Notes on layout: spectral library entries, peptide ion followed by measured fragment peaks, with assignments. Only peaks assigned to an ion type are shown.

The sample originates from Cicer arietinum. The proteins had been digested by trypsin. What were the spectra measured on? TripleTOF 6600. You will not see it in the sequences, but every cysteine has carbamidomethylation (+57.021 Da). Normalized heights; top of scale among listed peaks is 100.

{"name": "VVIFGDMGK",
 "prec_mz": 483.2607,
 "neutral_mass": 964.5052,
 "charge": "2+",
 "mz": [120.0806, 171.1496, 199.1441, 204.1319, 213.1586, 312.2277, 320.1252, 433.2095, 507.2239, 654.2949, 767.3770, 866.4492],
 "intensity": [11, 60, 44, 7, 7, 7, 8, 5, 28, 39, 100, 9],
 "assignment": ["immonium F", "a2", "b2", "y2", "internal-VI", "b3", "internal-FGD", "internal-IFGD", "y5", "y6", "y7", "y8"]}
Confidence: very high

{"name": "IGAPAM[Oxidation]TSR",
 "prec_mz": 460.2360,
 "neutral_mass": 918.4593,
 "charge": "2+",
 "mz": [141.1023, 169.0982, 171.1128, 242.1477, 307.6644, 339.6651, 363.2015, 375.1856, 510.2339, 517.2742, 581.2668, 614.3279, 678.3281, 742.3826, 749.3539, 806.3824],
 "intensity": [8, 6, 58, 16, 15, 81, 7, 31, 13, 13, 29, 40, 100, 37, 10, 69],
 "assignment": ["internal-AP-28", "internal-AP", "b2", "b3", "y6-64^2", "y6^2", "y3", "y7^2", "y4", "y5-64", "y5", "y6-64", "y6", "y8-64", "y7", "y8"]}
Confidence: very high

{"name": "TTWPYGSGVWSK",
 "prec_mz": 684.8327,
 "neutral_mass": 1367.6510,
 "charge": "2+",
 "mz": [130.0839, 159.0918, 175.1075, 203.1032, 371.1702, 561.2696, 576.3069, 583.7824, 663.3569, 720.3702, 883.4363, 980.4763],
 "intensity": [15, 65, 15, 15, 10, 10, 15, 25, 10, 20, 18, 100],
 "assignment": ["y1-17", "immonium W", "a2", "b2", "b3-18", "internal-PYGSGV", "y5", "y10^2", "y6", "y7", "y8", "y9"]}
Confidence: very high